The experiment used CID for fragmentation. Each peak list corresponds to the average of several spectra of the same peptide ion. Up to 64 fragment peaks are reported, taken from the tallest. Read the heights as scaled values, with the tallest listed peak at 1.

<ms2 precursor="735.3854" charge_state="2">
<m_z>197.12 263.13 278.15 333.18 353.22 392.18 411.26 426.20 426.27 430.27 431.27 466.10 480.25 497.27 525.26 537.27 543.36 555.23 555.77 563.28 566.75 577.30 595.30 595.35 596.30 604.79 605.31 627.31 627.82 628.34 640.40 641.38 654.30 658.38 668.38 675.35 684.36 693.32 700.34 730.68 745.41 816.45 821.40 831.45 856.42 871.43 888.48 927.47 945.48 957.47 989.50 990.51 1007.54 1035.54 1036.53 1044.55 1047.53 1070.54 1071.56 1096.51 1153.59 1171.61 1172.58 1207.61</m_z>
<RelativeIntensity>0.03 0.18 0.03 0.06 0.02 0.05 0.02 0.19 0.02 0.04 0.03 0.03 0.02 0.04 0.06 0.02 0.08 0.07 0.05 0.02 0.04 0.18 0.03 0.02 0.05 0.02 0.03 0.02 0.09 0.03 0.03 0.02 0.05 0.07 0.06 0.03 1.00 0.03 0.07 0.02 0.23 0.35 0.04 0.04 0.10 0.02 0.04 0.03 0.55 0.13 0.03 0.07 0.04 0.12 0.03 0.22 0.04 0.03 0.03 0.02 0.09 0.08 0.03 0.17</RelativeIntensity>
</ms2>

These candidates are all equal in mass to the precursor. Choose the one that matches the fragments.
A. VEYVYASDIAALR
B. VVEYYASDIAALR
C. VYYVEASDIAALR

Candidate C: VYYVEASDIAALR.

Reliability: 0.99
Ions assigned:
945.48,y9
816.45,y8
745.41,y7
1044.55,y10
426.20,b3
263.13,b2
1207.61,y11
543.36,y5
658.38,y6
555.23,YYVE internal
525.26,b4
392.18,YVE internal
654.30,b5
497.27,a4
430.27,y4
927.47,y9-H2O
595.30,y11-H2O^2